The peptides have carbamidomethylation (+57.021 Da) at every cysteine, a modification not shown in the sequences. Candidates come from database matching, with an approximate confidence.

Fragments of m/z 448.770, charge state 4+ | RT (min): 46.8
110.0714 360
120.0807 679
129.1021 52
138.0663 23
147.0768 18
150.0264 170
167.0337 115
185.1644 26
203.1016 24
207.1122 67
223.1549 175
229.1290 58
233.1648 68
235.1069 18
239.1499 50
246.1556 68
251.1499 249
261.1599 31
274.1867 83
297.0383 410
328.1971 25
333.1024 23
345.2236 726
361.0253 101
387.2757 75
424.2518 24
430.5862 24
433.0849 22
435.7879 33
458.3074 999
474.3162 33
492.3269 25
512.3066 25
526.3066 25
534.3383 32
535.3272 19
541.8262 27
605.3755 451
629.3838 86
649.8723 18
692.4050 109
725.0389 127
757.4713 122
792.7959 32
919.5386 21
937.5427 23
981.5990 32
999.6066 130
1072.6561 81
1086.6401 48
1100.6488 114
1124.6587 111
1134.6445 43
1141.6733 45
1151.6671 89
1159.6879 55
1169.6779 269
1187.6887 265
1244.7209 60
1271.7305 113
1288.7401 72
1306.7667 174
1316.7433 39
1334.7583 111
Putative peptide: HLKLHKLETSFLVRA
Confidence: high
Modifications: none
Molecular formula: C83H138N24O20
Calculated mass: 1791.0519 Da
Explained intensity: 73%
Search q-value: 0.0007
From protein: Cadherin-1 (Cdh1, P09803)
Protein positions: 90-104
Organism: Mus musculus
Residues whose order the peaks leave open: H1-L2, K3-L4, R14-A15
Fragment assignments: {"246.1556": "y2", "345.2236": "y3", "458.3074": "y4", "605.3755": "y5", "692.4050": "y6", "251.1499": "b2", "492.3269": "b4", "629.3838": "b5", "757.4713": "b6", "435.7879": "b7^2+", "999.6066": "b8", "1100.6488": "b9", "1187.6887": "b10", "1334.7583": "b11", "229.1290": "y2-17", "328.1971": "y3-17", "474.3162": "b4-18", "981.5990": "b8-18", "541.8262": "b9-18^2+", "1169.6779": "b10-18", "1316.7433": "b11-18", "223.1549": "a2", "1072.6561": "a9", "1159.6879": "a10", "1306.7667": "a11", "207.1122": "internal SF-28", "233.1648": "internal FL-28", "235.1069": "internal SF", "261.1599": "internal FL", "110.0714": "Imm-H", "120.0807": "Imm-F"}

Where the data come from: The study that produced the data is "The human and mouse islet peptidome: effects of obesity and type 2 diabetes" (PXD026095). Species listed for the study: Homo sapiens and Mus musculus. Prep note: protease digestion skipped. Measurements were performed with Q Exactive as the instrument.